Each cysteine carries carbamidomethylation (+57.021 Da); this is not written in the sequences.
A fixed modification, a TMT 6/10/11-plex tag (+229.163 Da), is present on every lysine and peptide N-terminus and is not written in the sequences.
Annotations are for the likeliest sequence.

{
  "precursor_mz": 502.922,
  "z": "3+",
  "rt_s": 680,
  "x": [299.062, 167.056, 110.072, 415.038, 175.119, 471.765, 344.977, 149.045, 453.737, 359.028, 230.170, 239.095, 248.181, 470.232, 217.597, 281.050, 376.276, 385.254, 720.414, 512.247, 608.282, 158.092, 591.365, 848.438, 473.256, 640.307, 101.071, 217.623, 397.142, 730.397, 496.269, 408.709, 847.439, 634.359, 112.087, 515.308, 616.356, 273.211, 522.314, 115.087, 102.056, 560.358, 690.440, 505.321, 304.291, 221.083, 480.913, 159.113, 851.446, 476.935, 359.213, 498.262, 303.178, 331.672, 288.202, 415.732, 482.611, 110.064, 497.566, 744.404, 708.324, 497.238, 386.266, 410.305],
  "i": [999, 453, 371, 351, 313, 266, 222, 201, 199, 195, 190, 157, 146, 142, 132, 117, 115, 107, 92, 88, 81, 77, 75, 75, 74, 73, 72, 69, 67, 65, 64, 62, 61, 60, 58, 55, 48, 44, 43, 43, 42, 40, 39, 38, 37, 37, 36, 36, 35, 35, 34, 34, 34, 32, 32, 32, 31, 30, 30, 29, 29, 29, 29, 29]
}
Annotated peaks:
175.119	y1
512.247	y4
640.307	y5
473.256	b2
730.397	b5
498.262	b7^2
158.092	y1-NH3
101.071	immonium Q
110.072	immonium H
112.087	immonium R-NH3
230.170	intact tag
Best hit: QDLGSHQSYSR (good, 95%)
Modifications: only the fixed ones; Intensity explained: 20%; Bond coverage: 5 of 10; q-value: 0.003; Protein: CD34 antigen (Predicted) (Cd34, A0A0G2K983); Species: Rattus norvegicus

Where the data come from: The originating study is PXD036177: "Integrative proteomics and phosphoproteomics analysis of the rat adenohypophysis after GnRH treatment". The sample is from Rattus norvegicus. Recorded for this sample: material: adenohypophysis; multiplexed conditions: negative control and GnRH (gonadorelin) treated. The protease used was trypsin. Run on Q Exactive HF, fragmented with HCD.